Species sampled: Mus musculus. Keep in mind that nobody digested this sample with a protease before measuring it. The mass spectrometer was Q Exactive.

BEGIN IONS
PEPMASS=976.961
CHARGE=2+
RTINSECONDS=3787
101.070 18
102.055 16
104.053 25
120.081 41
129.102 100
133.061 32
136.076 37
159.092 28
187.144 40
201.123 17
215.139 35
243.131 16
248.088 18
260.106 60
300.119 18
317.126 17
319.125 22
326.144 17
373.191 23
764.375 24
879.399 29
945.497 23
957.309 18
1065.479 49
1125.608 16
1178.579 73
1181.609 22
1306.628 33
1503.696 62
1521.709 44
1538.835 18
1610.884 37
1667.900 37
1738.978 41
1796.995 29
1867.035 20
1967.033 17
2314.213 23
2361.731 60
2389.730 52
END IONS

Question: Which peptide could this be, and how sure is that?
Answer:
1. KVC[Carbamidomethyl]NYVDWIQNTIADN - very high, 99%

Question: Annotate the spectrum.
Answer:
imm(Q)	101.07
y1	133.06
imm(Y)	136.08
imm(W)	159.09
y2	248.09
y3	319.13
b6	764.38
b7	879.40
b8	1065.48
b9	1178.58
b10	1306.63
b12-H2O	1503.70
b12	1521.71

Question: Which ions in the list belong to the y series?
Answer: y1, y2 and y3.

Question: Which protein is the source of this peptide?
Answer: Anionic trypsin-2 (Prss2, P07146), residues 231 to 246.

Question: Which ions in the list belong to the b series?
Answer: b6, b7, b8, b9, b10 and b12.